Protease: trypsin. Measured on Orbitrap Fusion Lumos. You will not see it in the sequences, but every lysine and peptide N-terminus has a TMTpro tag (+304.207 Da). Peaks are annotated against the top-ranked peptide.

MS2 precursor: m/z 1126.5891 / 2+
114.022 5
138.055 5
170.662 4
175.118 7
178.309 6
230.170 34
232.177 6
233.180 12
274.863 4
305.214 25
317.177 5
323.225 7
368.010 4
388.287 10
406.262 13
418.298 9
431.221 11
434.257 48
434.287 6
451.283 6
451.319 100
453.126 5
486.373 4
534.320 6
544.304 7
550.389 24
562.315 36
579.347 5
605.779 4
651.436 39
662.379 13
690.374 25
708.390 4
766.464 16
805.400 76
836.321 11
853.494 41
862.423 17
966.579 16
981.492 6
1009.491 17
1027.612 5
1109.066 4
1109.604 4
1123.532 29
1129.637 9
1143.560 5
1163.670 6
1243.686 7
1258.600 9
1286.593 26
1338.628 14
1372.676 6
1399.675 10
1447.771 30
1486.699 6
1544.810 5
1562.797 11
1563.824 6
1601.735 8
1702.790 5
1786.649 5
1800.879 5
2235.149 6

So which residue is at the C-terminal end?
K (lysine).

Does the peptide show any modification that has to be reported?
Yes. Modification list: deamidation on N4.

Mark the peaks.
- whole tag, 305.214
- a1, 406.262
- b1, 434.257
- y1, 451.319
- a2, 534.320
- b2-H2O, 544.304
- y2, 550.389
- b2, 562.315
- y3, 651.436
- a3, 662.379
- b3, 690.374
- y4, 766.464
- b4, 805.400
- y5, 853.494
- b5, 862.423
- y6, 966.579
- a6, 981.492
- b6, 1009.491
- b7, 1123.532
- y7, 1129.637
- y8, 1243.686
- a8, 1258.600
- b8, 1286.593
- b9, 1399.675
- y10, 1447.771
- b10, 1486.699
- y11, 1562.797
- b11, 1601.735
- b12, 1702.790

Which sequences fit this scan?
EQQN[Deamidated]GFNYLSDTVK (very strong, 99%)